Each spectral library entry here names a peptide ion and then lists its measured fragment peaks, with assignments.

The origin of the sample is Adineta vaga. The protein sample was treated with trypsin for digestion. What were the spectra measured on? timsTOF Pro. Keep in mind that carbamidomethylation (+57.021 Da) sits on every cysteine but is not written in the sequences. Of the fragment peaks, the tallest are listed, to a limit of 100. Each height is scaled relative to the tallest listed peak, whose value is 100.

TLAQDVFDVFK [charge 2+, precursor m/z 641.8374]
1068.53 = 100.0 (y(9))
869.44 = 76.7 (y(7))
655.35 = 75.0 (y(5))
754.41 = 38.7 (y(6))
393.25 = 34.0 (y(3))
776.37 = 29.4
998.50 = 28.3
286.18 = 22.8 (b(3))
215.14 = 20.3 (b(2))
576.27 = 19.3
997.50 = 19.2 (y(8))
533.27 = 18.8
605.26 = 15.9
508.29 = 13.2 (y(4))
657.35 = 13.1
477.19 = 12.7
517.74 = 12.7
669.85 = 11.8
644.83 = 11.7
482.24 = 11.2
644.00 = 11.1
281.08 = 10.7
315.13 = 10.6
852.42 = 10.6 (y(7)-NH3)
386.20 = 10.4
624.83 = 9.9
980.47 = 9.9 (y(8)-NH3)
283.14 = 9.6
561.27 = 9.5
602.34 = 9.3
836.98 = 9.3
511.22 = 9.1
511.25 = 9.1 (b(5)-H2O)
524.78 = 9.1
325.15 = 8.9
1020.58 = 8.9
208.10 = 8.8
526.27 = 8.8 (y(9)-NH3++)
633.31 = 8.7
747.38 = 8.6
571.30 = 8.5
741.39 = 8.4
529.26 = 8.2 (b(5))
636.34 = 7.9
757.36 = 7.9
1192.56 = 7.9
477.27 = 7.7
917.46 = 7.7
412.15 = 7.6
854.45 = 7.6
871.46 = 7.6
658.27 = 7.4
760.38 = 7.4
658.28 = 7.2
870.47 = 7.2
534.26 = 7.0
586.30 = 6.9
362.22 = 6.8
481.24 = 6.8
790.37 = 6.7
980.51 = 6.7
740.32 = 6.6
870.42 = 6.6
572.34 = 6.4
625.32 = 6.4
895.42 = 6.3
414.23 = 6.1 (b(4))
980.49 = 6.1
1035.55 = 6.1
913.49 = 6.0
489.15 = 5.9
600.34 = 5.9
659.25 = 5.9
890.49 = 5.9
997.46 = 5.9
636.38 = 5.7
847.42 = 5.7
998.24 = 5.7
787.51 = 5.6
889.45 = 5.6
981.46 = 5.6
1033.51 = 5.6
1050.53 = 5.6 (y(9)-H2O)
417.27 = 5.5
296.23 = 5.4
797.43 = 5.4
572.27 = 5.3
852.44 = 5.3
997.49 = 5.3
588.22 = 5.2
731.34 = 5.2
589.29 = 5.1
948.49 = 5.0
594.31 = 4.9
1087.52 = 4.9
677.29 = 4.8
730.34 = 4.8
846.47 = 4.8
986.53 = 4.8
298.04 = 4.7
Confidence in the match: very strong, 99%

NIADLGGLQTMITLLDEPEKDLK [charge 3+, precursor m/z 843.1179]
1150.61 = 100.0 (y(21)++)
1001.03 = 83.4 (y(18)++)
1115.59 = 68.9 (y(20)++ iso1)
414.20 = 45.2 (b(4))
1058.08 = 35.1 (y(19)++ iso1)
973.02 = 32.6 (y(17)++ iso1)
499.29 = 32.3 (a(5))
729.42 = 32.0 (y(6))
1115.09 = 28.8 (y(20)++)
858.46 = 28.7 (y(7))
973.48 = 25.1 (y(8))
527.28 = 23.5 (b(5))
1086.57 = 21.8 (y(9))
1057.58 = 19.5 (y(19)++)
972.52 = 17.6 (y(17)++)
584.31 = 16.8 (b(6))
1300.70 = 16.7 (y(11))
228.13 = 16.6 (b(2))
299.17 = 15.8 (b(3))
887.47 = 14.9 (y(15)++)
397.17 = 14.8 (b(4)-NH3)
482.26 = 13.8
375.23 = 12.2 (y(3))
200.14 = 10.8 (a(2))
594.21 = 10.6
975.50 = 10.5
738.38 = 10.4
982.52 = 10.3
1117.59 = 10.2
823.44 = 10.0 (y(14)++)
570.28 = 9.7
701.37 = 9.3
260.20 = 8.9 (y(2))
1141.60 = 8.9 (y(21)-H2O++)
756.40 = 8.4
878.96 = 8.4 (y(15)-NH3++)
503.32 = 8.2 (y(4))
300.16 = 8.0 (IAD internal)
457.24 = 7.9
456.25 = 7.5
268.21 = 6.9
282.14 = 6.9 (b(3)-NH3)
1212.64 = 6.8
945.03 = 6.7
1156.11 = 6.4
1413.80 = 6.4 (y(12))
786.40 = 6.4
765.42 = 6.4
281.16 = 6.3 (b(3)-H2O)
1143.61 = 6.2
825.45 = 6.1
771.41 = 5.9
992.53 = 5.8 (y(18)-NH3++)
380.15 = 5.7
944.51 = 5.7
887.43 = 5.6
650.85 = 5.6 (y(11)++)
1268.64 = 5.5
667.34 = 5.5
651.36 = 5.3
685.35 = 5.3
460.22 = 5.2
382.21 = 5.1
784.40 = 5.0
838.11 = 5.0
396.19 = 4.9 (b(4)-H2O)
638.34 = 4.9
911.48 = 4.9
930.48 = 4.8
927.98 = 4.8
643.33 = 4.8
705.73 = 4.8
539.28 = 4.7
642.33 = 4.7
840.44 = 4.7 (y(7)-H2O)
256.13 = 4.6
471.22 = 4.6
1151.58 = 4.6
471.24 = 4.6 (LLDE internal)
1106.59 = 4.6
452.24 = 4.5
512.28 = 4.5
1286.67 = 4.4
587.29 = 4.4
1063.07 = 4.3
1284.66 = 4.3
673.36 = 4.2
761.41 = 4.2
474.24 = 4.2 (LQTM internal)
764.42 = 4.2
754.41 = 4.1 (b(8))
587.31 = 4.1
773.42 = 4.1
737.39 = 4.0 (b(8)-NH3)
916.49 = 4.0
1083.56 = 4.0
810.35 = 4.0
593.29 = 4.0
510.26 = 4.0 (b(5)-NH3)
236.11 = 3.9
Confidence in the match: very strong, 99%